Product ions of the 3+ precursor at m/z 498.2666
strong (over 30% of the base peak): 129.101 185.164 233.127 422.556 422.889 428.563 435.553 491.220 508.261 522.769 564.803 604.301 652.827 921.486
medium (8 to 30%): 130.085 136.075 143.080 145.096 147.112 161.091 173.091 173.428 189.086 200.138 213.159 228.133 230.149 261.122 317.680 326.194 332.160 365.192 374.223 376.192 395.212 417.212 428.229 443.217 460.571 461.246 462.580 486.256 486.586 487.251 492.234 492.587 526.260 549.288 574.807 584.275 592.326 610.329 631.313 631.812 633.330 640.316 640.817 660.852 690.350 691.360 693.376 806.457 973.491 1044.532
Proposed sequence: ATTANIDITTKTDK, probability 99%
Molecular formula: C62H109N17O25
Backbone bonds with an ion: 8 of 13
Source protein: SufD family Fe-S cluster assembly protein (WMQ36_14635, A0ABV1D885)
Position in protein: 36-49
Organism: Enterocloster hominis
Order not shown by the fragments: A1-T2, N5-I6, T10-D13
Assignments: 147.112 -> y1 | 592.326 -> y5 | 693.376 -> y6 | 806.457 -> y7 | 921.486 -> y8 | 461.246 -> y8(2+) | 574.807 -> y10(2+) | 610.329 -> y11(2+) | 660.852 -> y12(2+) | 173.091 -> b2 | 129.101 -> y1-H2O | 130.085 -> y1-NH3 | 145.096 -> a2 | 492.587 -> precursor-NH3(3+)

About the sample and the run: The sample: material: cell lysate; treatment: vehicle (DMSO); time: 4 h. The proteins had been digested by trypsin. Recorded on Orbitrap Fusion.